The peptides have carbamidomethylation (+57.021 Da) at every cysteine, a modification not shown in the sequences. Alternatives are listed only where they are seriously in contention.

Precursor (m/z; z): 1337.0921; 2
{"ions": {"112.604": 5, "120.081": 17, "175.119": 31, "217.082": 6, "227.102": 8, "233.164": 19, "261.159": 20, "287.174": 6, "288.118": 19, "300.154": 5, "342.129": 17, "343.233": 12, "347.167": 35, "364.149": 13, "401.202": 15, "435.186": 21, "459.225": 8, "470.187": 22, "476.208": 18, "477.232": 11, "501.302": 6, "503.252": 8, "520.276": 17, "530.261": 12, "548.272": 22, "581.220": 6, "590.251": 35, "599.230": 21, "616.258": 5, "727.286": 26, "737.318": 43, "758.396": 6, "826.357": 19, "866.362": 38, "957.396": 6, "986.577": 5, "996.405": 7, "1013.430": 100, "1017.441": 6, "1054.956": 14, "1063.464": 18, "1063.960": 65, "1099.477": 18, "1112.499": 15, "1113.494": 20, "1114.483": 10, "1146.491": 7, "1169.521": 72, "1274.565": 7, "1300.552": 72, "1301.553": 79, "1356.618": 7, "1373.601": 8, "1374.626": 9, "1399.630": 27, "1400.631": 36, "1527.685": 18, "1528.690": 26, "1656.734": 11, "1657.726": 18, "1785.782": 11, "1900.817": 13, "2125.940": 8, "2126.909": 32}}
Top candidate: LFTDAPEDQEQVMGVFEFNEGDR, 99%
Mods: none | Elemental formula: C116H169N29O42S | Calculated monoisotopic mass: 2672.1701 Da | Mass error: -0.2 ppm | Cleavages seen: 16 of 22 | Precursor neutral mass: 2672.170 Da | Order not shown by the fragments: L1-F2, T3-D4, P6-Q9, G21-D22
Ions assigned: 175.12 y1, 347.17 y3, 476.21 y4, 590.25 y5, 737.32 y6, 866.36 y7, 1013.43 y8, 1112.50 y9, 1169.52 y10, 1300.55 y11, 1399.63 y12, 1527.69 y13, 1656.73 y14, 1063.46 y18(2+), 261.16 b2, 477.23 b4, 548.27 b5, 1017.44 b9, 1146.49 b10, 1274.57 b11, 1373.60 b12, 996.41 y8-17, 1054.96 y18-17(2+), 459.23 b4-18, 530.26 b5-18, 233.16 a2, 520.28 a5, 217.08 int TD, 227.10 int PE, 288.12 int TDA, 342.13 int PED, 364.15 int FTD, 435.19 int FTDA, 470.19 int PEDQ, 599.23 int PEDQE, 727.29 int PEDQEQ, 120.08 F immonium, 1113.49 y9 M+1, 1301.55 y11 M+1, 1400.63 y12 M+1, 1528.69 y13 M+1, 1657.73 y14 M+1

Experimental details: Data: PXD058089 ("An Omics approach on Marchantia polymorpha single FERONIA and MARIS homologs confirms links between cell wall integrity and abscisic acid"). Sample from Marchantia polymorpha. Recorded for this sample: run type: fraction series; material: thallus with rhizoids; pooled conditions: Tak-1, Tak-2, Mpfer-1, Mpmri-1; extract: strong cation exchange fractionation; fraction: SCX fraction 5. Proteolytic enzyme: trypsin. Run on Q Exactive Plus, fragmented with HCD.